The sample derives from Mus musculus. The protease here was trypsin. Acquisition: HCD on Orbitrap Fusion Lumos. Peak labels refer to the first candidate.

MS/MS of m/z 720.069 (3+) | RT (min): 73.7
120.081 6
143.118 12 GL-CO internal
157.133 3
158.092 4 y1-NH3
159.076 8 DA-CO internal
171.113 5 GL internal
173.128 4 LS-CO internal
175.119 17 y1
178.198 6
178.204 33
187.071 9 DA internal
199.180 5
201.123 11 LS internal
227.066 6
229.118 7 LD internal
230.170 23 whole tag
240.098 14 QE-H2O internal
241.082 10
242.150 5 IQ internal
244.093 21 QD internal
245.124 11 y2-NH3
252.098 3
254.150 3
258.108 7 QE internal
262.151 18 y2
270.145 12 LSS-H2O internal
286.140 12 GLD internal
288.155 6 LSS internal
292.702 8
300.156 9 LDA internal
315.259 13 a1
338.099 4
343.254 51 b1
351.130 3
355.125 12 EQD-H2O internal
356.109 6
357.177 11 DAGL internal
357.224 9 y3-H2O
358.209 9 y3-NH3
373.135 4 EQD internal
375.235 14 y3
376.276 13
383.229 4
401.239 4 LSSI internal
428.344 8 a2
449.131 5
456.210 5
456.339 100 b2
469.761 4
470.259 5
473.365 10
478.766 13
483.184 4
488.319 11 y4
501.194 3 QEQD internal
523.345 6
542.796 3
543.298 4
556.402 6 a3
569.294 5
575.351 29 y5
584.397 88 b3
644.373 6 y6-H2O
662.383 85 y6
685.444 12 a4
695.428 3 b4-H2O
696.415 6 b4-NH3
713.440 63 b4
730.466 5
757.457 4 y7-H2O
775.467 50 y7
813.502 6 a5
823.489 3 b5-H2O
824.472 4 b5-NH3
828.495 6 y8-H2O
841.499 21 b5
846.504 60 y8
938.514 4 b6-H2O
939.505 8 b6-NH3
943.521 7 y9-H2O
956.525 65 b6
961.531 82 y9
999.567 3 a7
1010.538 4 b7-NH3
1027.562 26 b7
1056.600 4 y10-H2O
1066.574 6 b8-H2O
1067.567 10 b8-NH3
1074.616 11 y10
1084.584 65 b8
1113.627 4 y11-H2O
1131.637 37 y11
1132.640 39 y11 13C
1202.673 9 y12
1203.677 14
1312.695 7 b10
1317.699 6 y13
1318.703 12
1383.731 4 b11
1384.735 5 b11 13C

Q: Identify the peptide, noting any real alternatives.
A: {"[TMT6plex]-IIQEQDAGLDALSSIISR": "99%"}